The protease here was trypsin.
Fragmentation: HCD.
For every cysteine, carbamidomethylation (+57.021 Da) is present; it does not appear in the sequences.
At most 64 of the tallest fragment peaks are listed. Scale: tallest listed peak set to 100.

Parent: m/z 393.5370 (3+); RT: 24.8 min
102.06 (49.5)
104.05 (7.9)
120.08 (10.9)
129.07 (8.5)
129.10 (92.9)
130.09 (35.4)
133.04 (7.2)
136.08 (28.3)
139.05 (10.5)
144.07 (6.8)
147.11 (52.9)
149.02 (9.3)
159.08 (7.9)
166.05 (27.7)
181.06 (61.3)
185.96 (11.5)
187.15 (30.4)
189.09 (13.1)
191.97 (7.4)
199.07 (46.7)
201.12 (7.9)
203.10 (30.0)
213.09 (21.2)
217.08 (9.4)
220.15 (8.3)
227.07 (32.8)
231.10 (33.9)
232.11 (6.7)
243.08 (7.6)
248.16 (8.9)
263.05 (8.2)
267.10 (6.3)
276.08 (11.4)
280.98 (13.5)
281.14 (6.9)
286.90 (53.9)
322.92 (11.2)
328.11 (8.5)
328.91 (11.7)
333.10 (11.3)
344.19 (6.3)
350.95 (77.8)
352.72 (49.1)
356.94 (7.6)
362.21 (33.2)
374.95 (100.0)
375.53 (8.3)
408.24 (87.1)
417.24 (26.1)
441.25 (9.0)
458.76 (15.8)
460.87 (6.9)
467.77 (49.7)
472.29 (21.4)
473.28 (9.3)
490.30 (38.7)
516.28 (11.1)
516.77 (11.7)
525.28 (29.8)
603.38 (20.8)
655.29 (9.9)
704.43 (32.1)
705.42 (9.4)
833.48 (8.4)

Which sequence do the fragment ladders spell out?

The precursor m/z of 393.5370 at charge 3+ translates to a neutral mass of 1177.589 Da.

y ions read from the C-terminal end; the starting point is water plus a proton (19.018):
y1 147.11: +128.09 = K
y2 248.16: +101.05 = T
y3 362.21: +114.05 = N
y4 490.30: +128.09 = K
y5 603.38: +113.08 = L/I
y6 704.43: +101.05 = T
y7 833.48: +129.05 = E
Beyond the last y ion, up to the whole peptide (MH+): 345.12 = a gap of unknown composition

Putting the steps together: [gap 345.12]ETLKNTK. This is not a full sequence. Mass does not tell L from I, so L stands for either.

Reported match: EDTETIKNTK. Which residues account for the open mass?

Gap 345.12 -> EDT (345.117)
Calculated mass 1177.583 Da; observed 1177.589 Da.

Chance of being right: 0.99
Ion assignments: 147.11 is y1; 248.16 is y2; 362.21 is y3; 490.30 is y4; 603.38 is y5; 704.43 is y6; 352.72 is y6^2; 833.48 is y7; 417.24 is y7^2; 467.77 is y8^2; 525.28 is y9^2; 129.10 is y1-H2O; 130.09 is y1-NH3; 472.29 is y4-H2O; 473.28 is y4-NH3; 408.24 is y7-H2O^2; 458.76 is y8-H2O^2; 516.28 is y9-H2O^2; 516.77 is y9-NH3^2; 227.07 is b2-H2O; 328.11 is b3-H2O; 102.06 is a1; 217.08 is a2; 203.10 is internal TE-CO; 213.09 is internal TE-H2O; 231.10 is internal TE